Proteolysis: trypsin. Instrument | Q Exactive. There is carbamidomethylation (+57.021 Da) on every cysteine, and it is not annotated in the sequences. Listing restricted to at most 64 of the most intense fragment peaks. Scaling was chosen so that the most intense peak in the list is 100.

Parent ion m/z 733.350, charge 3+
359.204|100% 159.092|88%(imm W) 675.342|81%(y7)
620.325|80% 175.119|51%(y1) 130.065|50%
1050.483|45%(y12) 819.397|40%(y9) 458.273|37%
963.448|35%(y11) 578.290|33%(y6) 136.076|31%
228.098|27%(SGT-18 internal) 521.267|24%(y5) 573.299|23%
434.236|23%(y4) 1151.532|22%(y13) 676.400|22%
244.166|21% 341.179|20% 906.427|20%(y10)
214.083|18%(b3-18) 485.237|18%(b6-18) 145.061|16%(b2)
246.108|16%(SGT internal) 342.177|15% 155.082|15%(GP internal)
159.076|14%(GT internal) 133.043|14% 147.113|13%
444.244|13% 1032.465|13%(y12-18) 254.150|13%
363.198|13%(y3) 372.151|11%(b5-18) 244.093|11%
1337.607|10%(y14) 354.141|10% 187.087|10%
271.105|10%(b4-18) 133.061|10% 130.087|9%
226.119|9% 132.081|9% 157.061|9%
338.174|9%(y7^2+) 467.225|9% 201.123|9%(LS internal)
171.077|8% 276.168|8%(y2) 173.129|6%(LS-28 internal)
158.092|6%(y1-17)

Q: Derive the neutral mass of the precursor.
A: That works out to 2197.028 Da: (m/z − 1.00728) × 3.

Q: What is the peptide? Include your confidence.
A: GSSGTLSASIWTSGSSGPGSASTR
Confidence: secure
Alternatives: nothing close

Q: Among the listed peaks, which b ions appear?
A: b2.